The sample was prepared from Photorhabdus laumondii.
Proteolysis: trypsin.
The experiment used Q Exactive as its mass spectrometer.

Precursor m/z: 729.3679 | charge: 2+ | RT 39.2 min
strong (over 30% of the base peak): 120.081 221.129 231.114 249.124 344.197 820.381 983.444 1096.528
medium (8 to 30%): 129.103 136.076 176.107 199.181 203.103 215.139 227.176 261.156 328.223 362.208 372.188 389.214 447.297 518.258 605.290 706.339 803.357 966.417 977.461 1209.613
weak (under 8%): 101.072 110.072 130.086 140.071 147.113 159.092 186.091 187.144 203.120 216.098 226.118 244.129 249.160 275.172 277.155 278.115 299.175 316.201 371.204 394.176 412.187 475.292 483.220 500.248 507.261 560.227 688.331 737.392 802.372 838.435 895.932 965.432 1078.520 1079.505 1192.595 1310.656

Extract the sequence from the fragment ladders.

Precursor m/z 729.3679 at 2+ works out to 1456.721 Da neutral mass.

y series, reading in from the C-terminus, initial value water plus a proton (19.018):
y1 147.113: +128.095 = K
y2 261.156: +114.043 = N
y3 389.214: +128.058 = Q
y4 518.258: +129.044 = E
y5 605.290: +87.032 = S
y6 706.339: +101.049 = T
y7 820.381: +114.042 = N
y8 983.444: +163.063 = Y
y9 1096.528: +113.084 = L/I
y10 1209.613: +113.085 = L/I
y11 1310.656: +101.043 = T
MH+ - last y ion: 147.07 = F

b series, N-terminal residue first, counted from a proton (1.007):
b2 249.124: +248.117 = possibly F + T
b3 362.208: +113.084 = L/I
b4 475.292: +113.084 = L/I

The peptide that matches is FTLLYNTSEQNK, with a calculated mass of 1456.720 Da. The mass differences alone cannot distinguish L from I.

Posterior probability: 99%
Peak labels: Imm-Q at 101.072, Imm-F at 120.081, y(1)-H2O at 129.103, y(1)-NH3 at 130.086, Imm-Y at 136.076, y(1) at 147.113, int. TL-CO at 187.144, int. LL-CO at 199.181, int. TL at 215.139, int. NT at 216.098, a(2) at 221.129, int. LL at 227.176, b(2)-H2O at 231.114, y(2)-NH3 at 244.129, b(2) at 249.124, int. LY-CO at 249.160, y(2) at 261.156, int. LY at 277.155, int. YN at 278.115, int. TLL at 328.223, b(3)-H2O at 344.197, b(3) at 362.208, y(3)-H2O at 371.204, y(3)-NH3 at 372.188, y(3) at 389.214, a(4) at 447.297, b(4) at 475.292, y(8)-H2O²⁺ at 483.220, y(4)-H2O at 500.248, y(4) at 518.258, y(5) at 605.290, y(6)-H2O at 688.331, y(6) at 706.339, y(7)-H2O at 802.372, y(7)-NH3 at 803.357, y(7) at 820.381, y(8)-H2O at 965.432, y(8)-NH3 at 966.417, y(8) at 983.444, y(9)-H2O at 1078.520, y(9)-NH3 at 1079.505, y(9) at 1096.528, y(10)-NH3 at 1192.595, y(10) at 1209.613, y(11) at 1310.656